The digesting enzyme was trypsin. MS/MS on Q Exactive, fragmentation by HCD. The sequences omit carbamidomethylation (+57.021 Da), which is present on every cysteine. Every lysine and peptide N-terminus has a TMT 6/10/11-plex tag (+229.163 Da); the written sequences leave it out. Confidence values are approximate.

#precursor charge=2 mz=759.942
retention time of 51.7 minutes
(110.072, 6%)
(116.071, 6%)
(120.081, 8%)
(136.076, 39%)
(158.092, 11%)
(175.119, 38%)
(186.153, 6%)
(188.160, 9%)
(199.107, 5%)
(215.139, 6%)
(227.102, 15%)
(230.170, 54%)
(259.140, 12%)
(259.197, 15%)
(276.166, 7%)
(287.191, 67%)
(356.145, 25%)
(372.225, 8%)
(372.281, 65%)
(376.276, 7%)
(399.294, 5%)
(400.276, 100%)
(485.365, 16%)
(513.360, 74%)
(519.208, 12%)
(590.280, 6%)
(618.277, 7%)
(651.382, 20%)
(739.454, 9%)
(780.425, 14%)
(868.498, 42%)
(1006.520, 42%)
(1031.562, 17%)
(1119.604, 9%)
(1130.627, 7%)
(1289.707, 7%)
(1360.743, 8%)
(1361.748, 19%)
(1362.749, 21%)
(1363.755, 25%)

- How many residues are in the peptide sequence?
  It has 11 residues.

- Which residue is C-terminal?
  Arginine (R).

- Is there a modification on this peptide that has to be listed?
  The answer is no.

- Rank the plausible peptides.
  GIIPEEYVLTR
Estimated confidence: 0.99
Not ruled out: none

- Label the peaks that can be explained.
  175.119 -> y1 | 276.166 -> y2 | 651.382 -> y5 | 780.425 -> y6 | 1006.520 -> y8 | 1119.604 -> y9 | 287.191 -> b1 | 400.276 -> b2 | 513.360 -> b3 | 739.454 -> b5 | 868.498 -> b6 | 1031.562 -> b7 | 1130.627 -> b8 | 158.092 -> y1-NH3 | 259.140 -> y2-NH3 | 372.225 -> y3-NH3 | 259.197 -> a1 | 372.281 -> a2 | 485.365 -> a3 | 199.107 -> PE-CO internal | 215.139 -> LT internal | 227.102 -> PE internal | 356.145 -> PEE internal | 519.208 -> PEEY internal | 618.277 -> PEEYV internal | 136.076 -> immonium Y | 230.170 -> cleaved tag